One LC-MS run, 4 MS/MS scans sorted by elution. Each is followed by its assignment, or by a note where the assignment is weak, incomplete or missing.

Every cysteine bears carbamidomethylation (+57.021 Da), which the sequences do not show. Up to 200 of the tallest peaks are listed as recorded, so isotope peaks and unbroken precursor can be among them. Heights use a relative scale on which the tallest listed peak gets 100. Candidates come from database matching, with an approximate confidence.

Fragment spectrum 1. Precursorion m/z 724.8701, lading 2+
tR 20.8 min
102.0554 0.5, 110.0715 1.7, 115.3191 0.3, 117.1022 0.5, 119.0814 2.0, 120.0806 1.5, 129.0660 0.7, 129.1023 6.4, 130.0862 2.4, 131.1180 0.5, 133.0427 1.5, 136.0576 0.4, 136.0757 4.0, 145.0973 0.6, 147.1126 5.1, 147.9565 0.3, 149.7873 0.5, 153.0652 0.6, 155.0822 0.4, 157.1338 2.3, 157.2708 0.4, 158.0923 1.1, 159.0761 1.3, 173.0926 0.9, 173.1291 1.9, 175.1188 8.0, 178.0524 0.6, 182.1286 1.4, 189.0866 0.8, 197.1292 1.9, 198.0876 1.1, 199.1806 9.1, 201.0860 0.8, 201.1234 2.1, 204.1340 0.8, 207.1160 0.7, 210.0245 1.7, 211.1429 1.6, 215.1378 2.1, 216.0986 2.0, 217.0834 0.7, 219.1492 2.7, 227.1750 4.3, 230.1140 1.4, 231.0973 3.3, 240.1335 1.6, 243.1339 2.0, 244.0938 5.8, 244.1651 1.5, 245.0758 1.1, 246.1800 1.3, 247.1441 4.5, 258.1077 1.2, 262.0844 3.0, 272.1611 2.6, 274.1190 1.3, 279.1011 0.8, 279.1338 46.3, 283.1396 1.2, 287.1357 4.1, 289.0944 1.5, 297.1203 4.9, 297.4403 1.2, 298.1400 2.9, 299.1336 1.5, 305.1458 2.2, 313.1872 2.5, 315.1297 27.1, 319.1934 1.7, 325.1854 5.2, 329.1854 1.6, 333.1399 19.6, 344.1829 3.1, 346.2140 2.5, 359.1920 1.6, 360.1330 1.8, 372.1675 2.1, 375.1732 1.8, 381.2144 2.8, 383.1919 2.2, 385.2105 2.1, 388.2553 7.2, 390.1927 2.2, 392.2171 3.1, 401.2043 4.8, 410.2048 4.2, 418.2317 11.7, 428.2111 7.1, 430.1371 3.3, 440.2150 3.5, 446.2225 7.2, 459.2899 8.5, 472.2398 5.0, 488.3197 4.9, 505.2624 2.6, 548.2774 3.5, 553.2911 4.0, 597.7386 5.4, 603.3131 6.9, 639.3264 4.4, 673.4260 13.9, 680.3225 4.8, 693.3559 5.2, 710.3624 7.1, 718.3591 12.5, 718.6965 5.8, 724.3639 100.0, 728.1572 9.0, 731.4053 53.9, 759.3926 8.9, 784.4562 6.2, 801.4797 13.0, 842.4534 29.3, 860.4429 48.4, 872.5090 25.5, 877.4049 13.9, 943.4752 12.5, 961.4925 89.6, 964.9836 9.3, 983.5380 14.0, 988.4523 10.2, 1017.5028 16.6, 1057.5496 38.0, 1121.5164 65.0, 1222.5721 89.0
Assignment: LLTCTEGGEVTIR
Probability correct: 90%
Precursor error: -5.8 ppm
Protein match: Ribosome biogenesis protein NSA1 (PPAR00522_LOCUS5335, A0A7S0UTP7)
Position in protein: 139-151
Explained peaks: 102.0554 is immonium E, 133.0427 is immonium C(cam), 158.0923 is y1-NH3, 173.1291 is internal VT-CO, 175.1188 is y1, 197.1292 is internal LT-H2O, 199.1806 is a2, 201.1234 is internal VT, 215.1378 is internal LT, 227.1750 is b2, 231.0973 is internal TE, 244.0938 is internal EGG, 262.0844 is internal TC, 329.1854 is y6-NH3++, 472.2398 is y9-H2O++, 488.3197 is y4, 731.4053 is y7, 860.4429 is y8, 943.4752 is y9-H2O, 961.4925 is y9, 1121.5164 is y10, 1222.5721 is y11

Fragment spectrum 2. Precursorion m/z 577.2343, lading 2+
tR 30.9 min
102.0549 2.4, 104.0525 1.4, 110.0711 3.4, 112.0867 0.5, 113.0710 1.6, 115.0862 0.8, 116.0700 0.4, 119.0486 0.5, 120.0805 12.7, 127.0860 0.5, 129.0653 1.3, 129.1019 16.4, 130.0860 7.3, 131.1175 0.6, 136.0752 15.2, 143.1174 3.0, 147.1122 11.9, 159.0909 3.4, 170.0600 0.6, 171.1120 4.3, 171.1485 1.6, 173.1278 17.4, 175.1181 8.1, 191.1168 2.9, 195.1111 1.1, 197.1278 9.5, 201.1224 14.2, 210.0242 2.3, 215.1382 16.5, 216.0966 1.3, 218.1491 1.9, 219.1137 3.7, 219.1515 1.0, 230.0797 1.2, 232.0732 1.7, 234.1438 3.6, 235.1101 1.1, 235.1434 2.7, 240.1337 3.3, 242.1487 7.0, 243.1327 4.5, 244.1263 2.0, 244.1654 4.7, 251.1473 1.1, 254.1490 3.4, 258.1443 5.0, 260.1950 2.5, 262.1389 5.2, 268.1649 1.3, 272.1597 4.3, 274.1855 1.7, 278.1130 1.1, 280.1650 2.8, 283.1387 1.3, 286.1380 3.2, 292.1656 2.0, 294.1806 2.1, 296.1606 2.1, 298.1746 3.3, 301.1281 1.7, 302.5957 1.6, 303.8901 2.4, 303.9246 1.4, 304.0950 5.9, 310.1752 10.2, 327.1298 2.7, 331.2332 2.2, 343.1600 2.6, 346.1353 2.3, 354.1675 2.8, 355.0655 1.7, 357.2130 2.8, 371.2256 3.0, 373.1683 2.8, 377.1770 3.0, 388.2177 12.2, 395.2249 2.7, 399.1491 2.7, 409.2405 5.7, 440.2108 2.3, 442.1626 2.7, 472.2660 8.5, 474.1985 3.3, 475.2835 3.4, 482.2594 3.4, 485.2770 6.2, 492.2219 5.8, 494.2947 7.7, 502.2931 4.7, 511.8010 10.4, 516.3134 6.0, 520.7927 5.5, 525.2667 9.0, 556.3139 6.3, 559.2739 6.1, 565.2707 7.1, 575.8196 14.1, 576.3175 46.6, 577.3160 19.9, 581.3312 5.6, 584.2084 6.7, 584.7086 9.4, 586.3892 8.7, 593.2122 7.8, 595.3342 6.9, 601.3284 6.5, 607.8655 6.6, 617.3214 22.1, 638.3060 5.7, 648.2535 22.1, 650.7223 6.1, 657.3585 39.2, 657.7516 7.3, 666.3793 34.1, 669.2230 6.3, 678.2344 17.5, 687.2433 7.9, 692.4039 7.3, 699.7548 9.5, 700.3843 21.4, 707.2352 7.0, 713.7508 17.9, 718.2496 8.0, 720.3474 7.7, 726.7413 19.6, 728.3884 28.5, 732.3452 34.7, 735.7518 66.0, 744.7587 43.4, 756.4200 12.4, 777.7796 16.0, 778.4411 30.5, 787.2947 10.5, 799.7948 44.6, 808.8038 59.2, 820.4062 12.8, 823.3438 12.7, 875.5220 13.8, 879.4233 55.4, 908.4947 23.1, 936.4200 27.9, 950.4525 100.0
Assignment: no reliable match

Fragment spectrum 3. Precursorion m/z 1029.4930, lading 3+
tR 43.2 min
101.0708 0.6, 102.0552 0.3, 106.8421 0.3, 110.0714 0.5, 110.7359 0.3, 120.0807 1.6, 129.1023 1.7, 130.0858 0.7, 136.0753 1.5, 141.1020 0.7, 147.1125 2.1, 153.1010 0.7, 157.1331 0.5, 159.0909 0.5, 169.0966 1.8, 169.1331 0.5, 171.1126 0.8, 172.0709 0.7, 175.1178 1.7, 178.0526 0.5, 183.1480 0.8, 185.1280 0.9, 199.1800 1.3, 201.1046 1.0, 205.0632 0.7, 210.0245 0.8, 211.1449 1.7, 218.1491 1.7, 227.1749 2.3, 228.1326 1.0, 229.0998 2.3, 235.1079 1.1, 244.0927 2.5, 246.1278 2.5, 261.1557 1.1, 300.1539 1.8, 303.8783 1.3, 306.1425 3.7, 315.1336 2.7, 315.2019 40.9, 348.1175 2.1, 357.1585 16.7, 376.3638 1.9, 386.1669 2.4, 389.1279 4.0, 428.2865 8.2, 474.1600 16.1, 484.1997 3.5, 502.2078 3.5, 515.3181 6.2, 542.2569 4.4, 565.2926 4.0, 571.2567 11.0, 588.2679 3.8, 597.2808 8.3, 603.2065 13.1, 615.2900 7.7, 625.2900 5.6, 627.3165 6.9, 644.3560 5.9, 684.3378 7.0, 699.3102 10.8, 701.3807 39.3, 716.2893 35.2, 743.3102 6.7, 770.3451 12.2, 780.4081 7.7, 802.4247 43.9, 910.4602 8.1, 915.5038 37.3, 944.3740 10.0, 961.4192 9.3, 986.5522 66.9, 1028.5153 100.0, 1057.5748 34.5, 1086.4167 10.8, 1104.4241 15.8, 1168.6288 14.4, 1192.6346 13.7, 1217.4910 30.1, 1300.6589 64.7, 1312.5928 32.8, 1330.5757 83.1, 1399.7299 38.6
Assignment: unassigned

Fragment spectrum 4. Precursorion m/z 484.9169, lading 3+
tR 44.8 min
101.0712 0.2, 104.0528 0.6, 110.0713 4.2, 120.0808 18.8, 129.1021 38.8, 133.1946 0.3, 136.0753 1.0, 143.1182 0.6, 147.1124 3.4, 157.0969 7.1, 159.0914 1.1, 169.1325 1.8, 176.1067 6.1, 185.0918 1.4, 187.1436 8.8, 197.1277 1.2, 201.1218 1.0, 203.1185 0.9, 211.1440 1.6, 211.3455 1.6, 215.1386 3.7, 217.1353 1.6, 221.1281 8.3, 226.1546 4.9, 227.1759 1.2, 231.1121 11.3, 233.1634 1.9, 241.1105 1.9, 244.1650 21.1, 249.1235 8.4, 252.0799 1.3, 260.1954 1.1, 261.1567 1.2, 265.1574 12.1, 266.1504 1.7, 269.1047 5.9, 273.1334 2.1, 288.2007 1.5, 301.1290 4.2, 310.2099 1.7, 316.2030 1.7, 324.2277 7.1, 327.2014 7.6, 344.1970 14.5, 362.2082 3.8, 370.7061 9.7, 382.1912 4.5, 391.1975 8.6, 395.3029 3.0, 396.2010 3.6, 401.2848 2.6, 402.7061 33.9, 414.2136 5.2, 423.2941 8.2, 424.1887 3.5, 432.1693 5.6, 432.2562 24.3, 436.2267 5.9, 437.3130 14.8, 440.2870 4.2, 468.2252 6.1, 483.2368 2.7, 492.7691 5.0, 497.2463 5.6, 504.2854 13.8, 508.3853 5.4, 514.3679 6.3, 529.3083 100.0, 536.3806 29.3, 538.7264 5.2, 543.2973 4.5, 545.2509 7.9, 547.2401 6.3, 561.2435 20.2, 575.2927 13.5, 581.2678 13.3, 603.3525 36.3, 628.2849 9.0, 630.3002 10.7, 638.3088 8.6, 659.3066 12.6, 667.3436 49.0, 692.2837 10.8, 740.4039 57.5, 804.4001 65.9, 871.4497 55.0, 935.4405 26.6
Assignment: no reliable match

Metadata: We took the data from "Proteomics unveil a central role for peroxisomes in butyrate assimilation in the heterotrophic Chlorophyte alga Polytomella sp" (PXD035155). Organism(s): Polytomella sp. SAG 198.80. Conditions of this sample: strain: SAG 198.80; material: cells; medium: HBP medium with butyrate (1 gC/L); time: exponential growth phase. Enzyme: trypsin. Source instrument: Q Exactive HF.